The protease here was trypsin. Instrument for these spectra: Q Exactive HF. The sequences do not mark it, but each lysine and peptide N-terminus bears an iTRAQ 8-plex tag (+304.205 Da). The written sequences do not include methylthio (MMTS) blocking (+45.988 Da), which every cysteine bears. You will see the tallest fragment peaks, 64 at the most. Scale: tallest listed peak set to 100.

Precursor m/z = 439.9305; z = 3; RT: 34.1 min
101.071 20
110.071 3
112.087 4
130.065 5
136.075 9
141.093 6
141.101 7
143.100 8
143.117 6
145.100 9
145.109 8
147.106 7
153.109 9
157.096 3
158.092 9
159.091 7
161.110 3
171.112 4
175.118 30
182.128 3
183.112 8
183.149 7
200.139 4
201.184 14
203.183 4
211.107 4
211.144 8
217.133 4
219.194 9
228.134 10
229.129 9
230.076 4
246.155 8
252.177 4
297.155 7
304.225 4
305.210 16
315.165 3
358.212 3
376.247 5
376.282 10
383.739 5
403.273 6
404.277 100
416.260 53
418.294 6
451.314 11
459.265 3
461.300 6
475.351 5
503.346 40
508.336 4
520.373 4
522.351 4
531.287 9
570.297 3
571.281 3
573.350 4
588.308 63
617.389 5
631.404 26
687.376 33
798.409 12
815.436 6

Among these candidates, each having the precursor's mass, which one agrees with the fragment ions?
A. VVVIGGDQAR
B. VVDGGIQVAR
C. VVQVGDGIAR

C fits best.

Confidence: 0.99
Marked peaks: immonium Q 101.07; immonium R-NH3 112.09; int. GI-CO 143.12; int. VG 157.10; y1-NH3 158.09; int. GI 171.11; y1 175.12; int. VQ-CO 200.14; int. VQ 228.13; y2-NH3 229.13; int. GDG 230.08; y2 246.16; cleaved tag 305.21; a1 376.28; b1 404.28; y4 416.26; a2 475.35; b2 503.35; y5 531.29; y6-H2O 570.30; y6-NH3 571.28; y6 588.31; b3 631.40; y7 687.38; y8-NH3 798.41; y8 815.44